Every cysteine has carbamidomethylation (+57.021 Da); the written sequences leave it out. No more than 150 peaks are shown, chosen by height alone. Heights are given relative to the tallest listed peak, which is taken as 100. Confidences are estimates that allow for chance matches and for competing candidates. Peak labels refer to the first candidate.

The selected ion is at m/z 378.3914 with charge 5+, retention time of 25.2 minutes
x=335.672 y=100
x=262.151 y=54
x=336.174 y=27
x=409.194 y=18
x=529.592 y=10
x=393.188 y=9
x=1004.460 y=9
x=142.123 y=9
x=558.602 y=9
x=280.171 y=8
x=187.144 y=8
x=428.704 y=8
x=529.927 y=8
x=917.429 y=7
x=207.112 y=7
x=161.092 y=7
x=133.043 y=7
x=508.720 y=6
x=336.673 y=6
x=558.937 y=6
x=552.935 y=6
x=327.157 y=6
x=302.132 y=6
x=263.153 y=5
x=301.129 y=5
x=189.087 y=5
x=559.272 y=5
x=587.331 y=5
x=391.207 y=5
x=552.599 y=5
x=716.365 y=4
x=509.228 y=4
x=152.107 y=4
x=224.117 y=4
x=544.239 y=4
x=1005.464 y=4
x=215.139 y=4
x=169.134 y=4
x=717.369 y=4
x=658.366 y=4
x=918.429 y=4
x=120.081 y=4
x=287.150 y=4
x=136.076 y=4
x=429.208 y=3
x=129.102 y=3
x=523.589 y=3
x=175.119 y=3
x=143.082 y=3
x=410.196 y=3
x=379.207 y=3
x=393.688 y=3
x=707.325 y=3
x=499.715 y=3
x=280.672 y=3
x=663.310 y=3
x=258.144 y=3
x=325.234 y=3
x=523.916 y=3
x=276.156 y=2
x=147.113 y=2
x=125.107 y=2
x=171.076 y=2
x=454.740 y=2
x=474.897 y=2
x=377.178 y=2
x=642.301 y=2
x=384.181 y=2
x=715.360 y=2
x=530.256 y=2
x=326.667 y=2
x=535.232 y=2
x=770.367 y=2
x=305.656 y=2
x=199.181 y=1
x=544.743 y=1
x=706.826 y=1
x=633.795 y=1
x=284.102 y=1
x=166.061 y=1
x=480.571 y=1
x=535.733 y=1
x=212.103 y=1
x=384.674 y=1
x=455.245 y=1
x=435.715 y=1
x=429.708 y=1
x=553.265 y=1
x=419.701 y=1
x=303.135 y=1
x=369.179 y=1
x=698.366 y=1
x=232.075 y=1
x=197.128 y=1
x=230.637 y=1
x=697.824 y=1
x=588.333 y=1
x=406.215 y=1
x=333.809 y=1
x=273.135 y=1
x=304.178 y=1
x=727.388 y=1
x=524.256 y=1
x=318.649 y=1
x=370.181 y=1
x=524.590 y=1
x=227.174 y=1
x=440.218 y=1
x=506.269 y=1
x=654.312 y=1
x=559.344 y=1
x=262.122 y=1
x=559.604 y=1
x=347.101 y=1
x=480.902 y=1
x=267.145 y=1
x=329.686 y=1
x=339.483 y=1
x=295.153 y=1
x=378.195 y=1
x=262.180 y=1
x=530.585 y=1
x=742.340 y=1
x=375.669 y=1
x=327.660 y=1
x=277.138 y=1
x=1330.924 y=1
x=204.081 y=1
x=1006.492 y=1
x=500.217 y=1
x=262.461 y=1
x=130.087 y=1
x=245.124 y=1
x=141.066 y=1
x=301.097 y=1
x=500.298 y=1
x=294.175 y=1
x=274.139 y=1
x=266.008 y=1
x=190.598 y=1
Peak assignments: 335.672 [y5++], 262.151 [y2], 336.174 [y5++ M+1], 409.194 [internal N[+0.9840]HR], 529.592 [y13+++], 393.188 [y6++], 558.602 [y14+++], 187.144 [a2], 428.704 [y7++], 529.927 [y13+++ M+1], 161.092 [internal TS-CO], 133.043 [Imm-C(cam)], 508.720 [y8++], 336.673 [y5++ M+2], 558.937 [y14+++ M+1], 327.157 [y5-NH3++], 263.153 [y2 M+1], 189.087 [internal TS], 559.272 [y14+++ M+2], 587.331 [b5-H2O], 391.207 [internal SFR], 224.117 [y5+++], 544.239 [y9++], 215.139 [b2], 120.081 [Imm-F], 429.208 [y7++ M+1], 175.119 [y1], 410.196 [internal N[+0.9840]HR M+1], 393.688 [y6++ M+1], 499.715 [y8-H2O++], 171.076 [internal TS-H2O], 642.301 [y11++], 384.181 [y6-H2O++], 530.256 [y13+++ M+2], 326.667 [y5-H2O++], 535.232 [y9-H2O++], 544.743 [y9++ M+1], 480.571 [y12+++], 535.733 [y9-H2O++ M+1], 384.674 [y6-NH3++], 429.708 [y7++ M+2], 419.701 [y7-H2O++], 232.075 [internal AC], 197.128 [b2-H2O], 588.333 [b5-H2O M+1], 304.178 [internal FR], 559.604 [y14+++ M+3], 347.101 [internal CAN[+0.9840]], 480.902 [y12+++ M+1], 267.145 [y4++], 339.483 [y8+++], 530.585 [y13+++ M+3], 327.660 [y5-NH3++ M+1], 204.081 [internal AC-CO], 500.217 [y8-H2O++ M+1], 262.461 [y6+++], 245.124 [y2-NH3], 500.298 [internal FRPV]
Peptide candidates:
- LTSFRPVACAN[+0.9840]HRDSR (99%)
Modifications: deamidation on N11
Molecular formula: C78H126N28O25S
Monoisotopic mass: 1886.9170 Da
Matched intensity: 66%
Cleavages seen: 12 of 15
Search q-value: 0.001
Protein's organism: Bos taurus
Measured neutral mass: 1886.921 Da
Residues the ladder does not order: L1-T2, P6-V7, R13-D14

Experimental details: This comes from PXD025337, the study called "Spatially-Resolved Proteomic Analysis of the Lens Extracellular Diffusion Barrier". Derived from Bos taurus. Conditions of this sample: material: lens cortex (laser capture microdissected). Cleaved with trypsin. Setup: Q Exactive Plus, HCD.